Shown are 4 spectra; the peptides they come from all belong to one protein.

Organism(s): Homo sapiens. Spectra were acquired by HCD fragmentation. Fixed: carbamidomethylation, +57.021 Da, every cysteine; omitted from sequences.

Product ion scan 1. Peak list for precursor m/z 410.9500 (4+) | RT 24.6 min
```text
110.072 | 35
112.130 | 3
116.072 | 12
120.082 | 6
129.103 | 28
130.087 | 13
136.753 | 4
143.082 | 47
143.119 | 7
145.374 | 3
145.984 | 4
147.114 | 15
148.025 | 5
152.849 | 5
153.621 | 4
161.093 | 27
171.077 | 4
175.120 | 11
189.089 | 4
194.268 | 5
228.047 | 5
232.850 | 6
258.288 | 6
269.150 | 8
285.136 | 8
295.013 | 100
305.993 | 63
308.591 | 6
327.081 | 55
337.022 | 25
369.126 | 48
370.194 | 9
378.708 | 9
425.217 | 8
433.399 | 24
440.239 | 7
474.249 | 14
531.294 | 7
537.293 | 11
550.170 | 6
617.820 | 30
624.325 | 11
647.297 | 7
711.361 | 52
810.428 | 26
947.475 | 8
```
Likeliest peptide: TSSMSSLHVSSPHQR
Assignment confidence: high
Fragment annotation:
110.072,immonium H
161.093,a(2)
171.077,b(2)-H2O
175.120,y(1)
189.089,b(2)
269.150,y(4)(2+)
425.217,int. SSLH
440.239,y(3)
474.249,y(8)(2+)
537.293,y(4)
617.820,y(11)(2+)
624.325,y(5)
711.361,y(6)
810.428,y(7)

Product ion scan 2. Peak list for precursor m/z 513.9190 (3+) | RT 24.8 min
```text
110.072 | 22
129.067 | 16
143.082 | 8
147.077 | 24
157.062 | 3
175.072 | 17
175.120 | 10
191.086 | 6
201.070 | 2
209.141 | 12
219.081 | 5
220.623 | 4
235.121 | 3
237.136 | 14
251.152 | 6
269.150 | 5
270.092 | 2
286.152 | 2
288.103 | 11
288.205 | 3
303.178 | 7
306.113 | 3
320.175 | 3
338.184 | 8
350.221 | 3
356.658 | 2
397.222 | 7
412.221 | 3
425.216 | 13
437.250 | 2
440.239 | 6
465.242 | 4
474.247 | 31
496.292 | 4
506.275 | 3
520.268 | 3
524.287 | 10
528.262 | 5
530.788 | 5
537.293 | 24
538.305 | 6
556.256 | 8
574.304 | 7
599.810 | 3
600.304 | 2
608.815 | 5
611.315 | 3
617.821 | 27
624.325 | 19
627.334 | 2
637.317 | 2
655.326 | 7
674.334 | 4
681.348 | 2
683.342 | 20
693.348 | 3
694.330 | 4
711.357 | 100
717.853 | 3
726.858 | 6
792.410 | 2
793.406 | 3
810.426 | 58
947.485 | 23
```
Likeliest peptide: SSMSSLHVSSPHQR
Assignment confidence: very high
Fragment annotation:
110.072,immonium H
147.077,a(2)
157.062,b(2)-H2O
175.072,b(2)
175.120,y(1)
191.086,int. SM-CO
201.070,int. SM-H2O
209.141,int. HV-CO
219.081,int. SM
220.623,y(3)(2+)
235.121,int. PH
237.136,int. HV
251.152,int. LH
269.150,y(4)(2+)
286.152,y(2)-NH3
288.103,b(3)-H2O
303.178,y(2)
306.113,b(3)
320.175,int. SLH-H2O
338.184,int. SLH
350.221,int. LHV
356.658,b(7)-H2O(2+)
425.216,int. SSLH
437.250,int. SLHV
440.239,y(3)
465.242,y(8)-H2O(2+)
474.247,y(8)(2+)
520.268,y(4)-NH3
530.788,y(9)(2+)
537.293,y(4)
574.304,y(10)(2+)
608.815,y(11)-H2O(2+)
617.821,y(11)(2+)
624.325,y(5)
674.334,y(12)-H2O(2+)
683.342,y(12)(2+)
693.348,y(6)-H2O
694.330,y(6)-NH3
711.357,y(6)
717.853,y(13)-H2O(2+)
726.858,y(13)(2+)
792.410,y(7)-H2O
793.406,y(7)-NH3
810.426,y(7)
947.485,y(8)

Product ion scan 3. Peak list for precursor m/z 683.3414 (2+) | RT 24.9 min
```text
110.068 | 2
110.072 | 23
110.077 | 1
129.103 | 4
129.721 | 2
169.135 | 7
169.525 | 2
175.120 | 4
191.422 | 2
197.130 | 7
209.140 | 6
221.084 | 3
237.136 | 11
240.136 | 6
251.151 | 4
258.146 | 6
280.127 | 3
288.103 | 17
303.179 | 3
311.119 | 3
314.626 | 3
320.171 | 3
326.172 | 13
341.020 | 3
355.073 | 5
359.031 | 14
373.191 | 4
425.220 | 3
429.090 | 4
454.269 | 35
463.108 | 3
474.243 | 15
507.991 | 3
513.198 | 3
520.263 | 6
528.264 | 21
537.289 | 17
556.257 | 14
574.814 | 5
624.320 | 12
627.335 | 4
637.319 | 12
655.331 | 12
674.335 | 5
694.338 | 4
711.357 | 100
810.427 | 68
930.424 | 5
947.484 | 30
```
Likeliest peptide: MSSLHVSSPHQR
Assignment confidence: very high
Fragment annotation:
110.072,immonium H
175.120,y(1)
209.140,int. HV-CO
237.136,int. HV
251.151,int. LH
288.103,b(3)-H2O
303.179,y(2)
474.243,y(8)(2+)
520.263,y(4)-NH3
528.264,a(5)
537.289,y(4)
556.257,b(5)
624.320,y(5)
627.335,a(6)
637.319,b(6)-H2O
655.331,b(6)
674.335,precursor-H2O(2+)
694.338,y(6)-NH3
711.357,y(6)
810.427,y(7)
947.484,y(8)

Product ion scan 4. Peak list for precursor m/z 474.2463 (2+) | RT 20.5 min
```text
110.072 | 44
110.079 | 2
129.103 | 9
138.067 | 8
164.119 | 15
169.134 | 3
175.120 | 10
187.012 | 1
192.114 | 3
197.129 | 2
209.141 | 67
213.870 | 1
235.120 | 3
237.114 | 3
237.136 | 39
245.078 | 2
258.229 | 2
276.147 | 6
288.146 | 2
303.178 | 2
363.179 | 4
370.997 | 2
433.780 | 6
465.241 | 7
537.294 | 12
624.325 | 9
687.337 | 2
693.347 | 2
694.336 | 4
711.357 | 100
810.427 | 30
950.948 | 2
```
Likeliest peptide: HVSSPHQR
Assignment confidence: very high
Fragment annotation:
110.072,immonium H
175.120,y(1)
209.141,a(2)
235.120,int. PH
237.136,b(2)
303.178,y(2)
363.179,int. PHQ
465.241,precursor-H2O(2+)
537.294,y(4)
624.325,y(5)
693.347,y(6)-H2O
694.336,y(6)-NH3
711.357,y(6)
810.427,y(7)

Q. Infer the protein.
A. Popeye domain-containing protein 1 (POPDC1, Q8NE79).

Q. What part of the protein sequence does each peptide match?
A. TSSMSSLHVSSPHQR (313-327), SSMSSLHVSSPHQR (314-327), MSSLHVSSPHQR (316-327), HVSSPHQR (320-327).

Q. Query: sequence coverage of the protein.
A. They cover 15 of 360 residues (4%).